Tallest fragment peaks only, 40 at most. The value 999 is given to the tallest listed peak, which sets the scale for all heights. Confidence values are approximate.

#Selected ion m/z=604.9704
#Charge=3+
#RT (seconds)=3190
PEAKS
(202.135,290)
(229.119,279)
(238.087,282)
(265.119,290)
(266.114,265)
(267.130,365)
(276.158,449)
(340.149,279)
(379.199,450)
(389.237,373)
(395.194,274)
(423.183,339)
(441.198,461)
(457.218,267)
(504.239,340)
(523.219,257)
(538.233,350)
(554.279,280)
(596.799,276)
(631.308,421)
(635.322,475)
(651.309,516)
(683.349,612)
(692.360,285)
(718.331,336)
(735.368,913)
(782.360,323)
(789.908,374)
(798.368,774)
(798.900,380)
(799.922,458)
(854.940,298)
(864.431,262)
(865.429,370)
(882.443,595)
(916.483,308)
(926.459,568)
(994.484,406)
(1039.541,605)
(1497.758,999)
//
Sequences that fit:
  SEVDLETIKDMYLEK (99%)
PTMs: none; Formula: C79H129N17O29S; Monoisotopic mass: 1811.8863 Da; Intensity explained: 40%; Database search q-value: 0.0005; Measured neutral mass: 1811.889 Da
Marked peaks:
* 276.158 = y2
* 389.237 = y3
* 523.219 = int. DMYL
* 538.233 = int. KDMY
* 631.308 = b11^2
* 635.322 = y10^2
* 683.349 = y5
* 789.908 = y13-18^2
* 798.368 = y6
* 798.900 = y13^2
* 926.459 = y7
* 1039.541 = y8
* 1497.758 = y12

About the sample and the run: Sample details: extract: PBS wash with protease inhibitors. Digestion of the proteins employed trypsin. MS instrument: timsTOF Pro.